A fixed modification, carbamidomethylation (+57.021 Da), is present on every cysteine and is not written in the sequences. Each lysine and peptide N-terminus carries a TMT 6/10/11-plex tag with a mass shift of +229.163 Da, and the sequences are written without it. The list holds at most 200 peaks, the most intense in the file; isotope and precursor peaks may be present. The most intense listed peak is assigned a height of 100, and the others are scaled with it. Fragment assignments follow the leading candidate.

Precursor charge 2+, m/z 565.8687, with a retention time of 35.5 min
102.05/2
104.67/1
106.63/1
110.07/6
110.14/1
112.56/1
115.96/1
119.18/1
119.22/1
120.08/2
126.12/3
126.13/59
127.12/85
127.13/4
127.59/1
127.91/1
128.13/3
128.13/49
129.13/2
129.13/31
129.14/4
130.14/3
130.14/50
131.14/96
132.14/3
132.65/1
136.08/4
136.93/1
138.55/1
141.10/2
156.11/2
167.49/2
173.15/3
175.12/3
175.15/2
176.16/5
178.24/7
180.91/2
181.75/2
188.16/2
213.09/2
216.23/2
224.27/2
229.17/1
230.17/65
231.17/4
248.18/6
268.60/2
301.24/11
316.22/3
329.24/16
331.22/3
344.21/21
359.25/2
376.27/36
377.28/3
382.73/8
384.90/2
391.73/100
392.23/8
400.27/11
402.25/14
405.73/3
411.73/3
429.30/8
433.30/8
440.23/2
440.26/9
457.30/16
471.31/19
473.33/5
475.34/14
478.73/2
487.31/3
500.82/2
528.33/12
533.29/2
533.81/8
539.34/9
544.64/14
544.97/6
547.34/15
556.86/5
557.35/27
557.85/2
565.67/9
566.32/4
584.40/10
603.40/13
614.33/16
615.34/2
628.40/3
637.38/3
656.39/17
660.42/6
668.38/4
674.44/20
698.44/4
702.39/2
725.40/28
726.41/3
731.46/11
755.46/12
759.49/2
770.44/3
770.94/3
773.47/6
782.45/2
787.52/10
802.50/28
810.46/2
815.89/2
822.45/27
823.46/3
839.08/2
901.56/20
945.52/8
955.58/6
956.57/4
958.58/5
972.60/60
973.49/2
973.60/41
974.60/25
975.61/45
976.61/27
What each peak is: 131.14 tag reporter, 127.12 tag reporter, 230.17 tag ion, 126.13 tag reporter, 130.14 tag reporter, 128.13 tag reporter, 376.27 y1, 129.13 tag reporter, 802.50 y6, 557.35 p-NH3^2+, 471.31 b3, 329.24 b1, 547.34 y3, 755.46 b6, 301.24 a1, 400.27 b2, 731.46 y5, 584.40 b4, 433.30 y2, 660.42 y4, 556.86 p-H2O^2+, 127.13 tag reporter, 129.14 tag reporter, 698.44 b5, 231.17 tag ion isotope, 377.28 y1 isotope, 128.13 tag reporter, 126.12 tag reporter, 132.14 tag reporter isotope, 130.14 tag reporter, 557.85 p-NH3^2+ isotope, 129.13 tag reporter, 359.25 y1-NH3
ID: VAAINGK
Estimated confidence: 0.98
Mods: only the fixed ones; Formula: C45[13C]8H93N11[15N]2O13; Matched intensity: 47%

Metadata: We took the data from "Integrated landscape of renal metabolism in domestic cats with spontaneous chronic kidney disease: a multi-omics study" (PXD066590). organism=Felis catus. Sample details: material: kidney cortex. Digestion was done with trypsin. The mass spectrometer was Orbitrap Fusion Lumos.